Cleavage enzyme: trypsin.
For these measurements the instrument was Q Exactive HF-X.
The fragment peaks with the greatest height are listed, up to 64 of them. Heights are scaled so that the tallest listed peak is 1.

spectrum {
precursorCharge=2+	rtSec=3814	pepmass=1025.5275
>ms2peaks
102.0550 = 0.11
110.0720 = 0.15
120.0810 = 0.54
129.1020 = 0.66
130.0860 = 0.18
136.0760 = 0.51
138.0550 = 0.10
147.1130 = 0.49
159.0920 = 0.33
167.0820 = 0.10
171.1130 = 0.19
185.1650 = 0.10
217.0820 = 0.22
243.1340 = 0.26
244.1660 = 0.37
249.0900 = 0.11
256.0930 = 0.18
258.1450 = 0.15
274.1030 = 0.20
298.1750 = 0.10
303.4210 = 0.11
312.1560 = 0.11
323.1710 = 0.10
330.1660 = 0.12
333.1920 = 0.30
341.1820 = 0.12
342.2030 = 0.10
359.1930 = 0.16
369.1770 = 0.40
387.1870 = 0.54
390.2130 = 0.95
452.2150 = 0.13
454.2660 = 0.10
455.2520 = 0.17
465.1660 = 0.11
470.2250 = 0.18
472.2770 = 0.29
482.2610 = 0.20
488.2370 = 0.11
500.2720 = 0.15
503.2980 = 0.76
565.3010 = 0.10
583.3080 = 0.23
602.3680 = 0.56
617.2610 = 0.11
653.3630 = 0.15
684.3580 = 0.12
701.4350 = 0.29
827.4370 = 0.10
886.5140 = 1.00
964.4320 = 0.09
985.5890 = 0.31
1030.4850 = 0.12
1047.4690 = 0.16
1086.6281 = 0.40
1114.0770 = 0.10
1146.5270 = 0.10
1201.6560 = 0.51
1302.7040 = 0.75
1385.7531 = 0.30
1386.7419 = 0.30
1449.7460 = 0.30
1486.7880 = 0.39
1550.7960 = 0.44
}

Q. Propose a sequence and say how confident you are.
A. LGSELTM[Oxidation]TDTVGQVVLGWK
Conf.: very strong, 99%

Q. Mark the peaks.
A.
mz,ion
102.0550,imm(E)
129.1020,y1-H2O
130.0860,y1-NH3
147.1130,y1
159.0920,imm(W)
171.1130,b2
217.0820,internal SE
243.1340,internal EL
249.0900,internal TM[Oxidation]
256.0930,internal GSE-H2O
258.1450,b3
274.1030,internal GSE
312.1560,internal SEL-H2O
330.1660,internal SEL
333.1920,y2
359.1930,a4
369.1770,b4-H2O
387.1870,b4
390.2130,y3
465.1660,internal TM[Oxidation]TD
472.2770,a5
482.2610,b5-H2O
500.2720,b5
503.2980,y4
583.3080,b6-H2O
602.3680,y5
684.3580,b7-CH4SO
701.4350,y6
886.5140,y8
964.4320,b9
985.5890,y9
1047.4690,b10-H2O
1086.6281,y10
1146.5270,b11-H2O
1201.6560,y11
1302.7040,y12
1449.7460,y13
1486.7880,y14-CH4SO
1550.7960,y14

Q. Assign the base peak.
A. Peak at m/z 886.5140, assigned y8: the last 8 residues (GQVVLGWK), charge 1+.

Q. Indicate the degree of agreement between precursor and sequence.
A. Compared with the calculated m/z (1025.5299), the error amounts to -2.3 ppm.